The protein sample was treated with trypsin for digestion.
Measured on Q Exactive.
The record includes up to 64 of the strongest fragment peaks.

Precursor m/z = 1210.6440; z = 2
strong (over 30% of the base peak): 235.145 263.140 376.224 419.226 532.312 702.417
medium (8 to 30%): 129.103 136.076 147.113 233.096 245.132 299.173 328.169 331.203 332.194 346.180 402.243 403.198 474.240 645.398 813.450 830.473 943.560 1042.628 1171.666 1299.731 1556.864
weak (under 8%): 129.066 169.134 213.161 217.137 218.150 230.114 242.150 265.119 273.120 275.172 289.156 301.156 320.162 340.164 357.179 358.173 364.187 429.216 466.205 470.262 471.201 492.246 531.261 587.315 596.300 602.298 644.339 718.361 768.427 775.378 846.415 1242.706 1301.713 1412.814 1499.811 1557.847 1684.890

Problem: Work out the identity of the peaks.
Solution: y1 (147.113) | y2 (218.150) | y3 (275.172) | y4 (332.194) | y5 (419.226) | y6 (532.312) | y7 (645.398) | y8 (702.417) | y9 (830.473) | y10 (943.560) | y11 (1042.628) | y12 (1171.666) | y13 (1242.706) | y14 (1299.731) | y15 (1412.814) | y17 (1556.864) | b2 (263.140) | b3 (376.224) | y1-H2O (129.103) | y9-NH3 (813.450) | b2-H2O (245.132) | b7-H2O (718.361) | b8-H2O (775.378) | b9-H2O (846.415) | a2 (235.145) | int(GA) (129.066) | int(VL) (213.161) | int(TGA) (230.114) | int(MT) (233.096) | int(LQ) (242.150) | int(GAGS) (273.120) | int(LQG) (299.173) | int(LMT-H2O) (328.169) | int(LMT) (346.180) | int(GAEV) (357.179) | int(EVLQ) (470.262) | immonium Y (136.076)

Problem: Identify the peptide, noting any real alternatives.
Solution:
1. YVLMTGAGAGSIGAEVLQGLISGGAK | confident

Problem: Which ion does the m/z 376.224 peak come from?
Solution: Ion: b3. m/z: 376.224. Corresponds to the first 3 residues (YVL), charge 1+.

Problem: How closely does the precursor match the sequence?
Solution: The error is -1.9 ppm, given a calculated m/z of 1210.6463.